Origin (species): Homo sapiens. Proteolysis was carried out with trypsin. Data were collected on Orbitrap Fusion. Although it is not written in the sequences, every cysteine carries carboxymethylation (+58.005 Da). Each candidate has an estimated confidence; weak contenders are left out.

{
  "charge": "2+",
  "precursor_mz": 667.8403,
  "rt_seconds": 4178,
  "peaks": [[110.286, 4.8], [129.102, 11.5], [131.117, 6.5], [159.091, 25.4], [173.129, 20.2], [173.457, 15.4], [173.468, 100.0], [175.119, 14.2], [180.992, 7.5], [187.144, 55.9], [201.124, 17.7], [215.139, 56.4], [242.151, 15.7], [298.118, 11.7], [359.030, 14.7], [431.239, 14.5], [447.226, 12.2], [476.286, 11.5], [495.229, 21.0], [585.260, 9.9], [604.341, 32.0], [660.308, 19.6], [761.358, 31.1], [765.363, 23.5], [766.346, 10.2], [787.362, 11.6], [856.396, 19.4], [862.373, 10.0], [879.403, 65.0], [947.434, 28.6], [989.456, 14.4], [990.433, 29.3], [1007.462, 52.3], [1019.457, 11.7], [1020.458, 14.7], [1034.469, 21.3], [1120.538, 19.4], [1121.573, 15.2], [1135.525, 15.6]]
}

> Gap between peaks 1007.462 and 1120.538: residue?
Here the gap is 113.076, a match for leucine or isoleucine (L/I) with its residue mass of 113.084.

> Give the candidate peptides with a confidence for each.
TLIQNCGASTIR
Conf.: 0.99

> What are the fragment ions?
175.119 → y1
187.144 → a2
215.139 → b2
242.151 → int(IQ)
476.286 → y4
495.229 → y9-H2O++
604.341 → y6
765.363 → y7
862.373 → y8-NH3
879.403 → y8
989.456 → y9-H2O
990.433 → y9-NH3
1007.462 → y9
1120.538 → y10
Further peaks fit a co-eluting peptide: SLTSWTNDQGAR/2 at m/z 668.32, with b2 201.124, y4 431.239, y6 660.308, y7 761.358, y8 947.434, y9 1034.469